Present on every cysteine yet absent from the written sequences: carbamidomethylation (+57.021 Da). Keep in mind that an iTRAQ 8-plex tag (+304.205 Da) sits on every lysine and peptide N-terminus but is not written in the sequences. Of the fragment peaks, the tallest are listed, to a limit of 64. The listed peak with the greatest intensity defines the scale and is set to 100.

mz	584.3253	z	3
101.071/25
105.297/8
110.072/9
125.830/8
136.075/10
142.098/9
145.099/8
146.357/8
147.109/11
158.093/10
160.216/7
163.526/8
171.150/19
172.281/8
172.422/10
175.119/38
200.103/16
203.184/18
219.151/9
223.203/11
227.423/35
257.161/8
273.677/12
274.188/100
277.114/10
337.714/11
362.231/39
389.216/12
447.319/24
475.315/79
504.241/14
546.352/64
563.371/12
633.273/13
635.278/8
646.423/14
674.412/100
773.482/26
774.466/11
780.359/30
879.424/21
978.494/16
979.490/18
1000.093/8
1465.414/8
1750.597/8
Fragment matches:
- y1, 175.12
- y2, 274.19
- y3, 389.22
- y4, 504.24
- y5, 633.27
- y6, 780.36
- y7, 879.42
- y8, 978.49
- b1, 362.23
- b2, 475.32
- b3, 546.35
- b4, 674.41
- b5, 773.48
- y1-NH3, 158.09
- y2-NH3, 257.16
- a2, 447.32
- a4, 646.42
- int(AQ), 200.10
- immonium Q, 101.07
- y8 13C, 979.49
Top hit: GLAQVVVFEDDVR
Conf.: high
Runners-up: none
Calculated mass: 1749.9568 Da
Precursor mass error: -1.6 ppm
Bonds covered: 12 of 12
Source protein: Cerebral endothelial cell adhesion molecule (CERCAM, A0A8C2SFK0)
Position in protein: 525-537

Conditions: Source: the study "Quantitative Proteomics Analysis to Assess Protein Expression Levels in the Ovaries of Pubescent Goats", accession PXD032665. The sample originates from Capra hircus. Sample details: strain: Anhui white goat; material: ovary; itraq mix: prepubertal and pubertal ovaries. The peptides result from digestion with trypsin. The data come from Q Exactive HF.